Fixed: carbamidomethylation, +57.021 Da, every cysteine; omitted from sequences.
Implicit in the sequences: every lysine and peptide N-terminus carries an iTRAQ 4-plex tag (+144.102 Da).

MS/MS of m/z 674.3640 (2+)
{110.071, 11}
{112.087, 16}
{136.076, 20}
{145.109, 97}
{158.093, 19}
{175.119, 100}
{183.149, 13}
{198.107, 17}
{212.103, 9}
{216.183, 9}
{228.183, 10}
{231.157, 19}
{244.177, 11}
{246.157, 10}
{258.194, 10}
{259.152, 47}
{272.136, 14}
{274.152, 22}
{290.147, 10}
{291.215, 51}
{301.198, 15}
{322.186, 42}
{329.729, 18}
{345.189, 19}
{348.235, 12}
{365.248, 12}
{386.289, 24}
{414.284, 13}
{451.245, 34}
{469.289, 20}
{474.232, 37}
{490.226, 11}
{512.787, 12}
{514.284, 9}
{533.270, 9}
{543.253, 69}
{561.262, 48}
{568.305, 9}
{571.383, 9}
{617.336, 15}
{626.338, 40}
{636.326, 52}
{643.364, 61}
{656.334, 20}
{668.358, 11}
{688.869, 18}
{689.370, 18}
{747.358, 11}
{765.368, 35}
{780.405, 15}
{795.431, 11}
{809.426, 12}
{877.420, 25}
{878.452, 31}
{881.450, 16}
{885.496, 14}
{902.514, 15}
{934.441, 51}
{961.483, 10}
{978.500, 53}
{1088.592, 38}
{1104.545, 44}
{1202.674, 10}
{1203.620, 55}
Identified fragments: 175.119 [y1 +R], 877.420 [y8], 934.441 [y9 +G], 1104.545 [y11 +GI], 244.177 [b1 +V], 301.198 [b2 +G], 414.284 [b3 +I], 158.093 [y1-NH3], 216.183 [a1], 386.289 [a3], 212.103 [GPG internal], 112.087 [imm(R-NH3)], 145.109 [whole tag]
Best match: VGIGPGSVCTTR (very high)
Theoretical neutral mass: 1346.7098 Da | Cleavages seen: 5 of 11 | From protein: GMP reductase 2 (Gmpr2, Q99L27) | Measured neutral mass: 1346.713 Da | Residues whose order the peaks leave open: P5-T11

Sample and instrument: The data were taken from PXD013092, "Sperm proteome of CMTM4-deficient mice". The biological source of the sample is Mus musculus. Digestion: trypsin. MS used: Q Exactive.